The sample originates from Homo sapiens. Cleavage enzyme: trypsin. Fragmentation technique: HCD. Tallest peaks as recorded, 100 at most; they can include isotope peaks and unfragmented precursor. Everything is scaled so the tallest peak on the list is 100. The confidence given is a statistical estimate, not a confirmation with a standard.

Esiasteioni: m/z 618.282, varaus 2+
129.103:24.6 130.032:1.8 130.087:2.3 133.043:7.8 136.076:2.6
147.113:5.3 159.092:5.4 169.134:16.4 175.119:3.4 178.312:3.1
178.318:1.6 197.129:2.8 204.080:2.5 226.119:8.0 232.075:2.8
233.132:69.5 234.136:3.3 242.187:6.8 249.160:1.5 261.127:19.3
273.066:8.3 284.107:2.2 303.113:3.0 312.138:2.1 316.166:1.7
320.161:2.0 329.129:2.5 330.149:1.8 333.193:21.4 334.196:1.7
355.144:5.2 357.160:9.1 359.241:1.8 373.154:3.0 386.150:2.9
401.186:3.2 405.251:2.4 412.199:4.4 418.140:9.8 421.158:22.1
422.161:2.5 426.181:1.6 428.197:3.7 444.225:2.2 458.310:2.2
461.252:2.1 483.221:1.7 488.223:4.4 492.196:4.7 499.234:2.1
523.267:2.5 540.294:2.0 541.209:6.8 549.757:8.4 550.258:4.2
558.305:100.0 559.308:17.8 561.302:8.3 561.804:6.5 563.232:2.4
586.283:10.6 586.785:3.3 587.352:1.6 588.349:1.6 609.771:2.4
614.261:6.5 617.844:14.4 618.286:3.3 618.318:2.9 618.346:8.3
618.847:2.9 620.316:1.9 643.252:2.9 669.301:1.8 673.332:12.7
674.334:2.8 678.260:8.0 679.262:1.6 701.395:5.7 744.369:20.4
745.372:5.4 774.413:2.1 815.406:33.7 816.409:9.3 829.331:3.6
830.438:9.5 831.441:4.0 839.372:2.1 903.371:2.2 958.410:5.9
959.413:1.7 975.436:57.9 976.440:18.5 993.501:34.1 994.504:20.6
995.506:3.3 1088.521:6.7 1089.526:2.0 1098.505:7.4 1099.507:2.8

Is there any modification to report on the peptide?
Yes, modified as follows: oxidation on M1 and carbamidomethylation on C3.

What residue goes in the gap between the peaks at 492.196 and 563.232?
The interval measures 71.036 and matches alanine (A), residue mass 71.037.

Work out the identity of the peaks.
- y1, 147.113
- y2, 333.193
- y3, 461.252
- y4, 558.305
- y5, 673.332
- y6, 744.369
- y7, 815.406
- y8, 975.436
- y8(2+), 488.223
- y9, 1088.521
- b2, 261.127
- b3, 421.158
- b4, 492.196
- b5, 563.232
- b6, 678.260
- b8, 903.371
- y1-18, 129.103
- y1-17, 130.087
- y2-17, 316.166
- y3-17, 444.225
- y4-18, 540.294
- y8-17, 958.410
- b2-64, 197.129
- b3-64, 357.160
- b4-64, 428.197
- b5-64, 499.234
- b6-64, 614.261
- b8-64, 839.372
- a2, 233.132
- parent-64(2+), 586.283
- parent-17(2+), 609.771
- parent(2+), 618.286
- int C[Carbamidomethyl]A-28, 204.080
- int PQ, 226.119
- int C[Carbamidomethyl]A, 232.075
- int C[Carbamidomethyl]AA, 303.113
- int PQW, 412.199
- int C[Carbamidomethyl]AAD, 418.140
- imm(C(cam)), 133.043
- imm(W), 159.092
- a2 13C, 234.136
- y2 13C, 334.196
- b3 13C, 422.161
- y4 13C, 559.308
- parent-64(2+) 13C, 586.785
- y5 13C, 674.334
- b6 13C, 679.262
- y6 13C, 745.372
- y7 13C, 816.409
- y8-17 13C, 959.413
- y8 13C, 976.440
- y9 13C, 1089.526

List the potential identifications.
{"M[Oxidation]LC[Carbamidomethyl]AADPQWK": 0.99}

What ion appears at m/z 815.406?
That peak, m/z 815.406, is y7: the last 7 residues (AADPQWK), charge 1+.

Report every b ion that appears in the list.
b2, b3, b4, b5, b6 and b8.

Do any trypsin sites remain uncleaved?
It has none.

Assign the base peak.
m/z: 558.305 | Ion: y4 | Description: the last 4 residues (PQWK), charge 1+